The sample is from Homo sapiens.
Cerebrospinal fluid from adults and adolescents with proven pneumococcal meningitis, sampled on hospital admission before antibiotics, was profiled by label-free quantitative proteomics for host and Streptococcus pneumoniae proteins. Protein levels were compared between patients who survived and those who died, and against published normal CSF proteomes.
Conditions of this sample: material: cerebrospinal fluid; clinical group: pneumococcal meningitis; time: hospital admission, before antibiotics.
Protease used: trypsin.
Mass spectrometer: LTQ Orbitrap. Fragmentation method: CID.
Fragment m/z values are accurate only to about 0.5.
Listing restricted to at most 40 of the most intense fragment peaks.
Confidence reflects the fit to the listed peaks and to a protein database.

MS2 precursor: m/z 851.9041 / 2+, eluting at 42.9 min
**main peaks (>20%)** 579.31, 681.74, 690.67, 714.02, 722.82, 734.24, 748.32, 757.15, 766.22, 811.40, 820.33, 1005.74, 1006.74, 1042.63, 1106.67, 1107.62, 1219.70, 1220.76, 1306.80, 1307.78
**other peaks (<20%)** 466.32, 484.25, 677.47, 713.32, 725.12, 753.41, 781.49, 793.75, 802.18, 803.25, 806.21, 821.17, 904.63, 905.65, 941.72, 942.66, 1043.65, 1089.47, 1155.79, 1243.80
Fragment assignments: y5+ 677.47, y7+ 904.63, y8+ 1005.74, y9+ 1106.67, y10+ 1219.70, y11+ 1306.80, y12++ 722.82, y13++ 766.22, b4+ 484.25, b4-H2O+ 466.32, b5-H2O+ 579.31, b7-H2O+ 781.49, y7+ M+1 905.65, y10+ M+1 1220.76
Match: [Carbamidomethyl]-DSHSLTTNIM[Oxidation]EILR
Certainty: 80%
Other possibilities: D[Carbamidomethyl]SHSLTTNIM[Oxidation]EILR (prob. 5%); another sequence or form (prob. 15%)